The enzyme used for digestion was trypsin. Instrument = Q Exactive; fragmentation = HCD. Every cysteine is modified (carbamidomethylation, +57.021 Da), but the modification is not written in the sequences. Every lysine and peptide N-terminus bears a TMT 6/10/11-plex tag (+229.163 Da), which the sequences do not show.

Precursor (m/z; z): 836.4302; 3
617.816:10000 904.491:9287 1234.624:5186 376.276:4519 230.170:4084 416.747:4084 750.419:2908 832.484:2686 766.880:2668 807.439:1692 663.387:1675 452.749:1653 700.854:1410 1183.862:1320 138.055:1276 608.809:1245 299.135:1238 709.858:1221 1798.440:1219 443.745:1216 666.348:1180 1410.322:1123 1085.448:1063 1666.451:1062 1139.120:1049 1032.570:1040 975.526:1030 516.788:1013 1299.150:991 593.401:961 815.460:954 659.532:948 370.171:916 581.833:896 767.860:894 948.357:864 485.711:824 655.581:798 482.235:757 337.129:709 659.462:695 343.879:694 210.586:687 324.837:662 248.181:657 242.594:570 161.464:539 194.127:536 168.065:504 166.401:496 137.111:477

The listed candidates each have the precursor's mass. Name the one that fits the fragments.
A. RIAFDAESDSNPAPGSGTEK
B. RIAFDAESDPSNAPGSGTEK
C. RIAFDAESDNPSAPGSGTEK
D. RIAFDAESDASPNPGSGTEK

Answer: B

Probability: 0.99
Explained peaks: 230.17 intact tag | 299.14 internal PSN | 370.17 internal PSNA | 376.28 y1 | 416.75 b5++ | 452.75 y7++ | 516.79 b7++ | 608.81 b9-H2O++ | 617.82 b9++ | 663.39 y4 | 666.35 b10++ | 700.85 b11-H2O++ | 709.86 b11++ | 750.42 y5 | 766.88 b12++ | 807.44 y6 | 815.46 b5-NH3 | 832.48 b5 | 904.49 y7 | 975.53 y8 | 1032.57 b7 | 1234.62 b9